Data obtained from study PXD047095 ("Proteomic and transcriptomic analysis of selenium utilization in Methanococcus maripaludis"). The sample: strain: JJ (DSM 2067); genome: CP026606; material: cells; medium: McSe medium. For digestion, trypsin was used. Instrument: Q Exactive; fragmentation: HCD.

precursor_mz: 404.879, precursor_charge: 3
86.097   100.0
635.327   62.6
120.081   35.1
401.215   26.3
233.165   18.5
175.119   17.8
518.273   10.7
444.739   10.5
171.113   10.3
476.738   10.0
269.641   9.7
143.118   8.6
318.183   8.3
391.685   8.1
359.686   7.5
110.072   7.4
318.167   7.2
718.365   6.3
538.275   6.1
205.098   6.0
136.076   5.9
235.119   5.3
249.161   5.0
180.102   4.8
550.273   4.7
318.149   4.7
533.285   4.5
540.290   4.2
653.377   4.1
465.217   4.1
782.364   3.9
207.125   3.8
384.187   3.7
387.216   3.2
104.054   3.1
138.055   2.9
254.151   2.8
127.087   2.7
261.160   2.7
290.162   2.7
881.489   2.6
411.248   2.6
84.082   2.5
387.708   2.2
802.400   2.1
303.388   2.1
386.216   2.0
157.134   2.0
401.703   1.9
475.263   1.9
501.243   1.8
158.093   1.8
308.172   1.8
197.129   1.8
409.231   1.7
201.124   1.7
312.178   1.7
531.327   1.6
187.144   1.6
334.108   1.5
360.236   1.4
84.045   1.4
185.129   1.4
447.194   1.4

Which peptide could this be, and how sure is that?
{"IFGLM(ox)PHPER": 0.99}

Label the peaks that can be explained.
y1: 175.119
y3: 401.215
y4: 538.275
y4^2: 269.641
y5: 635.327
y5^2: 318.167
y6: 782.364
y6^2: 391.685
y8^2: 476.738
y9^2: 550.273
b2: 261.160
b3: 318.183
y1-NH3: 158.093
y3-NH3: 384.187
y6-CH4SO: 718.365
y6-CH4SO^2: 359.686
y8-CH4SO^2: 444.739
y9-CH4SO^2: 518.273
a2: 233.165
internal-GL-CO: 143.118
internal-GL: 171.113
internal-FG: 205.098
internal-PH-CO: 207.125
internal-PH: 235.119
internal-GLM(ox): 318.149
internal-FGLM(ox): 465.217
immonium E-H2O: 84.045
immonium L/I: 86.097
immonium M: 104.054
immonium H: 110.072
immonium F: 120.081

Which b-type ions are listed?
b2 and b3.